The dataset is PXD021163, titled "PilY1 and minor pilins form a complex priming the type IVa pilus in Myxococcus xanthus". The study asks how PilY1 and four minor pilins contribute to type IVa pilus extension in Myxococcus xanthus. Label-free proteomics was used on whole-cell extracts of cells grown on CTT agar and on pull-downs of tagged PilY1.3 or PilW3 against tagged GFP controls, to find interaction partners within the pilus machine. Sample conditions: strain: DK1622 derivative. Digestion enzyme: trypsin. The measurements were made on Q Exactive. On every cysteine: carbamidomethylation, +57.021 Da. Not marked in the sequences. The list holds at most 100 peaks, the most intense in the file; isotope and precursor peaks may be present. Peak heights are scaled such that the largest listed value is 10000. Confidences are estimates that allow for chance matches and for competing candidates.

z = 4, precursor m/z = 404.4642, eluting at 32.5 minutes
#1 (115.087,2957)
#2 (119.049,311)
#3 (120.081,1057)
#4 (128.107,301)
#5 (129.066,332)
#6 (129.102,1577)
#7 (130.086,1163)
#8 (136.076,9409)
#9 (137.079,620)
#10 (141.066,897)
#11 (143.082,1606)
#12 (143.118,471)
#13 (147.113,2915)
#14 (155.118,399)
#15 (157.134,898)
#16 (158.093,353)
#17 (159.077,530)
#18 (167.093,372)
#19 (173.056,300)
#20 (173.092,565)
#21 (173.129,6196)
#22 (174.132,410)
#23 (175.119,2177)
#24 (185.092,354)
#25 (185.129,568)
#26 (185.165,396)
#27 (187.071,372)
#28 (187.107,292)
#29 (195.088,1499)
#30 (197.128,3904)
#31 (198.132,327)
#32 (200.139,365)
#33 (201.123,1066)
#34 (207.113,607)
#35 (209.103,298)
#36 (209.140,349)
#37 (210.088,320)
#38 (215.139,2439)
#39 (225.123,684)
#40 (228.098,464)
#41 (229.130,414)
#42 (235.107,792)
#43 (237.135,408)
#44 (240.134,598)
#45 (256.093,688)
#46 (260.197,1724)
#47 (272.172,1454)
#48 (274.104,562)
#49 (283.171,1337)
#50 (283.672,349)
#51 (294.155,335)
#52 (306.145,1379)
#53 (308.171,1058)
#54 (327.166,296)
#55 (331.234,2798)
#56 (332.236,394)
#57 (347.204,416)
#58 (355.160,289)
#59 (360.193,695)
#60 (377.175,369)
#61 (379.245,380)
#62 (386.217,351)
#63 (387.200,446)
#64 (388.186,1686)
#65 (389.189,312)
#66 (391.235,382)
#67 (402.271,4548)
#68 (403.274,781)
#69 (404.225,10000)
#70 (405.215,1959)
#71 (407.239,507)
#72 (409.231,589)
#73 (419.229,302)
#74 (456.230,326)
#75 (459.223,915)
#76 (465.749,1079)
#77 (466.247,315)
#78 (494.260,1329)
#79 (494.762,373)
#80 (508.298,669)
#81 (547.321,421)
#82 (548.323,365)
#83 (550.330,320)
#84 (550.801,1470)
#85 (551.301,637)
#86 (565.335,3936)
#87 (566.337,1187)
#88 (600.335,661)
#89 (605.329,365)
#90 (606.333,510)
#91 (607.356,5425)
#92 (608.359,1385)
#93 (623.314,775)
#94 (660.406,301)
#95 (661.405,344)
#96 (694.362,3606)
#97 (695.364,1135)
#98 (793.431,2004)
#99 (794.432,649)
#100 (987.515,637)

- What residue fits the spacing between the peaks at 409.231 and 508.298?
  With a residue mass of 99.068, valine (V) matches the gap of 99.067.

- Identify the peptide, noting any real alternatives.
  1. AADGTVLGHVGEVHPR 99%

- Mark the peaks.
  175.119 is y(1) | 272.172 is y(2) | 409.231 is y(3) | 508.298 is y(4) | 694.362 is y(6) | 793.431 is y(7) | 465.749 is y(8) 2+ | 987.515 is y(9) | 494.260 is y(9) 2+ | 550.801 is y(10) 2+ | 600.335 is y(11) 2+ | 143.082 is b(2) | 158.093 is y(1)-NH3 | 115.087 is a(2) | 256.093 is internal DGT-H2O | 274.104 is internal DGT | 294.155 is internal GHV | 308.171 is internal LGH | 407.239 is internal VLGH | 466.247 is y(8) 2+ M+1 | 494.762 is y(9) 2+ M+1 | 551.301 is y(10) 2+ M+1 | 695.364 is y(6) M+1 | 794.432 is y(7) M+1